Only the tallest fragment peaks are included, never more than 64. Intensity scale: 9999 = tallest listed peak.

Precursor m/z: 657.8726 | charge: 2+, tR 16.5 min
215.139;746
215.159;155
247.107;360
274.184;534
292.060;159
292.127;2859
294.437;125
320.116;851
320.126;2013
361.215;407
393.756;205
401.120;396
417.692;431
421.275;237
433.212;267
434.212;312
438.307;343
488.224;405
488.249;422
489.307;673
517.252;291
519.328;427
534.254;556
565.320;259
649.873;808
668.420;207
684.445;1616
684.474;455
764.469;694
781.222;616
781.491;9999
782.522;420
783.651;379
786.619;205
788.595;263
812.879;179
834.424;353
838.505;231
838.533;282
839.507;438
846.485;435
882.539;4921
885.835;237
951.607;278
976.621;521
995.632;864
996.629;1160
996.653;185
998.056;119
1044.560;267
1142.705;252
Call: (cam)-DFLTPPLLSVR
Posterior probability: 0.75
Competing matches: D(cam)FLTPPLLSVR (prob. 0.15)
The peaks do not settle the modification site.
Protein: AP-2 complex subunit alpha-1 (Ap2a1, P17426)
Measured neutral mass: 1313.731 Da
Ion assignments (first sequence): [(274.184, "y2"), (361.215, "y3"), (684.445, "y6"), (781.491, "y7"), (882.539, "y8"), (995.632, "y9"), (1142.705, "y10"), (320.126, "b2"), (433.212, "b3"), (534.254, "b4"), (764.469, "y7-NH3"), (489.307, "y9-H2O^2"), (292.127, "a2"), (215.139, "internal LT")]

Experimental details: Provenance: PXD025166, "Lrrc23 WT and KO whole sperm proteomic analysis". The sample material stems from Mus musculus. Experimental condition: material: sperm; genotype: wild type; extract: urea lysate, trypsin digest. Digest: trypsin. The peptides were measured on timsTOF Pro.